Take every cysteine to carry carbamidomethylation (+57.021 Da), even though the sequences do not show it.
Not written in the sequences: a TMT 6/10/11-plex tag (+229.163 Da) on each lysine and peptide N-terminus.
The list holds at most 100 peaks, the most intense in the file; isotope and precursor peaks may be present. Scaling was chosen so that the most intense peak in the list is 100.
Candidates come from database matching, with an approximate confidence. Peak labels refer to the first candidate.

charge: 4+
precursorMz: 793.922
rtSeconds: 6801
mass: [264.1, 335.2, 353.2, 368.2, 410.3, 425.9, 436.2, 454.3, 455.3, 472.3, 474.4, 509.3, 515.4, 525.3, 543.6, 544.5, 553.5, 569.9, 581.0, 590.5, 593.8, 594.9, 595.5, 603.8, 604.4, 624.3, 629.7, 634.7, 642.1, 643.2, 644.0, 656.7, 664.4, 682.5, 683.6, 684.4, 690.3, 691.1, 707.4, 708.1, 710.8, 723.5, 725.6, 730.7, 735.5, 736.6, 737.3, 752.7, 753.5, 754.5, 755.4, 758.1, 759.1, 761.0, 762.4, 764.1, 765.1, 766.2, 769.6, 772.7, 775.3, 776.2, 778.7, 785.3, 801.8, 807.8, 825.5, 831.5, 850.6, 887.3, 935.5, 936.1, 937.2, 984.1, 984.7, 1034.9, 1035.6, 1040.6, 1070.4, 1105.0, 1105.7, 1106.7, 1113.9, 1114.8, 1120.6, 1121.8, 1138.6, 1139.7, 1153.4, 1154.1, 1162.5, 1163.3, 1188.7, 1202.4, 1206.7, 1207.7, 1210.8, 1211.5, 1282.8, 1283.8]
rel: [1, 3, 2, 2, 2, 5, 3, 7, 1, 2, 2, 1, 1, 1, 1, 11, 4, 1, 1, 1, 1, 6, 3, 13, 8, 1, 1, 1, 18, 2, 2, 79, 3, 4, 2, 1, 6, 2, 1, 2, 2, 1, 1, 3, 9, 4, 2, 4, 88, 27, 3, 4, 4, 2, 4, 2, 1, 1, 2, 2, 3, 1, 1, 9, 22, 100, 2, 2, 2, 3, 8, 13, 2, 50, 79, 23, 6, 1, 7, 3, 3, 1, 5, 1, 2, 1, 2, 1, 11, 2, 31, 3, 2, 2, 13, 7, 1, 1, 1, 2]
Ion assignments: 595.5 b3, 603.8 b10++, 642.1 y12++, 656.7 y18+++, 664.4 b4-H2O, 682.5 b4, 683.6 b4 isotope, 735.5 b5-H2O, 736.6 b5-H2O isotope, 753.5 b5, 754.5 b5 isotope, 762.4 y6-H2O, 807.8 y23+++, 887.3 y16++, 935.5 y17++, 984.1 y18++, 1034.9 y19++, 1070.4 y20++, 1105.7 b9, 1106.7 b9 isotope, 1113.9 y21++, 1153.4 y22-H2O++, 1162.5 y22++, 1206.7 b10, 1207.7 b10 isotope
What it could be:
  AFFSAPPSATPPPQQHPPGPGPHLQNLR (near certain, 99%)
Theoretical neutral mass: 3171.6569 Da
Explained intensity: 64%
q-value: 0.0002
Organism: Homo sapiens
Precursor neutral mass: 3171.659 Da
Order not shown by the fragments: A1-F3, P13-H16, P17-R28

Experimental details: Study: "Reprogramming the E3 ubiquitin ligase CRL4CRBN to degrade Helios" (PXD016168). Origin (species): Homo sapiens. Enzymatic digestion was performed using trypsin. Run on Orbitrap Fusion Lumos, fragmented with CID. Fragment masses are of low resolution, good to about 0.5 m/z.